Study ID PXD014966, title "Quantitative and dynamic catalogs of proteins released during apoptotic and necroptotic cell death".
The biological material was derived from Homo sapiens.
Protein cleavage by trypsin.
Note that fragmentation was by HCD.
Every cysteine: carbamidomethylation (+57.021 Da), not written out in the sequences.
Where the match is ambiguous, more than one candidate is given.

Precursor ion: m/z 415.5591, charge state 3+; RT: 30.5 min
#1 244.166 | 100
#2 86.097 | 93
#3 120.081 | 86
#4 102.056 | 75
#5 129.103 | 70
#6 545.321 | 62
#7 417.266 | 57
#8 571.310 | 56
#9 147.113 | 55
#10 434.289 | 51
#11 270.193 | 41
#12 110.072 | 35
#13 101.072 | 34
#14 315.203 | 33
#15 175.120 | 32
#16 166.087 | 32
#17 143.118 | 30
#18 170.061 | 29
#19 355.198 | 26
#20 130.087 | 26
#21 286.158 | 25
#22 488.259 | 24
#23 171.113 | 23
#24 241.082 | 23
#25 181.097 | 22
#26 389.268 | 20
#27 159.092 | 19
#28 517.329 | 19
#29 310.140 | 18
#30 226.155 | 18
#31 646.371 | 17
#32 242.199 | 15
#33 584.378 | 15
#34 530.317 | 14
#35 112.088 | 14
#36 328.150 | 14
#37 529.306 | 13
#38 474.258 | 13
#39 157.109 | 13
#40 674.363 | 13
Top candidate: RIFQEPTEPK
Posterior probability: 0.99
Formula: C56H89N15O17
Theoretical neutral mass: 1243.6561 Da
Precursor error: -0.5 ppm
From protein: Ribonucleoside-diphosphate reductase subunit M2 (RRM2, P31350)
Observed mass: 1243.655 Da
Annotation: {"147.113": "y1 +K", "244.166": "y2 +P", "474.258": "y4 +TE", "571.310": "y5 +P", "286.158": "y5++", "270.193": "b2 +RI", "417.266": "b3 +F", "545.321": "b4 +Q", "674.363": "b5 +E", "129.103": "y1-H2O", "130.087": "y1-NH3", "226.155": "y2-H2O", "355.198": "y3-H2O", "242.199": "a2", "389.268": "a3", "517.329": "a4", "646.371": "a5", "310.140": "int(EPT-H2O)", "328.150": "int(EPT)", "86.097": "immonium L/I", "101.072": "immonium Q", "102.056": "immonium E", "112.088": "immonium R-NH3", "120.081": "immonium F"}